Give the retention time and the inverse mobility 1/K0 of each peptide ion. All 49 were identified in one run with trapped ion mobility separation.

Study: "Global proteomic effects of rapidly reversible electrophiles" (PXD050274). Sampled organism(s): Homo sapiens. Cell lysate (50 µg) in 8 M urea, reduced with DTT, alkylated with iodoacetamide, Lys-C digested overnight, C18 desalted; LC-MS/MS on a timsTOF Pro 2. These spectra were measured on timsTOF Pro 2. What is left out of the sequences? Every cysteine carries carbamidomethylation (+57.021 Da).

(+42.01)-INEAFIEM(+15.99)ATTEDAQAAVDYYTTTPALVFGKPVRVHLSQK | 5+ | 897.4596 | 43.2 min | 1.080
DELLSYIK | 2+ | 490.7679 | 36.0 min | 0.822
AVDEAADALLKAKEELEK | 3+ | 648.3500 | 35.5 min | 0.901
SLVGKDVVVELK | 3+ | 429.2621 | 30.1 min | 0.778
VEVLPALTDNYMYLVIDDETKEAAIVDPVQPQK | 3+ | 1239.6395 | 51.1 min | 1.165
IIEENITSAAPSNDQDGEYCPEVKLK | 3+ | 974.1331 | 31.3 min | 0.994
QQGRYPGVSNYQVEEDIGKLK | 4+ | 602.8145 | 30.6 min | 0.913
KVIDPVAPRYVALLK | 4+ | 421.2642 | 32.6 min | 0.775
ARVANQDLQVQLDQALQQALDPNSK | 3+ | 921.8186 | 44.4 min | 0.982
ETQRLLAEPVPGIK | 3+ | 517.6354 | 30.1 min | 0.843
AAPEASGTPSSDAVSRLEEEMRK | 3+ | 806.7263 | 31.8 min | 0.956
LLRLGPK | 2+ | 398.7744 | 22.6 min | 0.756
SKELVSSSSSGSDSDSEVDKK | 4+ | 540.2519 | 15.5 min | 0.792
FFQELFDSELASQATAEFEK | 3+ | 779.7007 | 48.4 min | 0.983
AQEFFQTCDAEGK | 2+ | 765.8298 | 27.4 min | 0.974
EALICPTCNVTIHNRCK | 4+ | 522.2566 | 24.4 min | 0.767
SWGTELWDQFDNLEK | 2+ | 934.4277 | 47.6 min | 1.110
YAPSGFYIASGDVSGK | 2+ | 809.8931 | 33.0 min | 1.013
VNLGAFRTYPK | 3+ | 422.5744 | 28.4 min | 0.735
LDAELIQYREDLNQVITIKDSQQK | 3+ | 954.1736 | 38.3 min | 1.140
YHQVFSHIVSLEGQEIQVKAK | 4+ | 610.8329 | 30.8 min | 0.906
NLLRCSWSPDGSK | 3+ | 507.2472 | 27.5 min | 0.727
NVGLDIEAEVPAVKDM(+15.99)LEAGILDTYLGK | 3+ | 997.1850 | 50.4 min | 1.022
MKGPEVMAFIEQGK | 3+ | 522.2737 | 35.7 min | 0.799
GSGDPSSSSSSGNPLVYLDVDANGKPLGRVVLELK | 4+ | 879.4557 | 42.9 min | 1.051
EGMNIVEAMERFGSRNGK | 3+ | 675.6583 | 38.2 min | 0.875
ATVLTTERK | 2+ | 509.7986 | 15.8 min | 0.811
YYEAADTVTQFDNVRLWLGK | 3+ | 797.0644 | 43.5 min | 0.959
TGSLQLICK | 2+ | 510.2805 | 27.7 min | 0.813
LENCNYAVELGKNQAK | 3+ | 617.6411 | 24.7 min | 0.897
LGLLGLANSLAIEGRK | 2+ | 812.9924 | 41.8 min | 1.101
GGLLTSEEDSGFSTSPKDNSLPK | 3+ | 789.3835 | 30.7 min | 1.027
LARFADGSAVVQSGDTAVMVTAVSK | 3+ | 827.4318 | 34.7 min | 1.069
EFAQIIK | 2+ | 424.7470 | 29.0 min | 0.750
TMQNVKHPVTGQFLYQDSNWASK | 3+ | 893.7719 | 30.1 min | 0.971
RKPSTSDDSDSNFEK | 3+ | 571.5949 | 13.7 min | 0.786
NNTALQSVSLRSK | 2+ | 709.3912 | 22.9 min | 0.987
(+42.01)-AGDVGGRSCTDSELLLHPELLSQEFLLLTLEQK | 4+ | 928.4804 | 55.0 min | 1.075
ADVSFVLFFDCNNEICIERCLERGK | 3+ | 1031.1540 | 45.2 min | 1.077
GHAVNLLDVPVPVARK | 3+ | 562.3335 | 32.4 min | 0.822
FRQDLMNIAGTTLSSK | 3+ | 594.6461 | 34.4 min | 0.855
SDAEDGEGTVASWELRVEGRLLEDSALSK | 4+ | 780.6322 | 42.8 min | 0.987
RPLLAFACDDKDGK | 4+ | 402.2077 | 26.7 min | 0.744
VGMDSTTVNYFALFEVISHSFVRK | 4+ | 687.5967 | 53.7 min | 0.869
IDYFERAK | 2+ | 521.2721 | 23.2 min | 0.839
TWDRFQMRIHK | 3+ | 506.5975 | 24.9 min | 0.768
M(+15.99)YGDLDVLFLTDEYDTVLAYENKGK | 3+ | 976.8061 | 49.8 min | 1.095
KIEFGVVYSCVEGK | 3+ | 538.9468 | 32.5 min | 0.825
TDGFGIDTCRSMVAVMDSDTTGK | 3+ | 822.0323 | 36.7 min | 0.918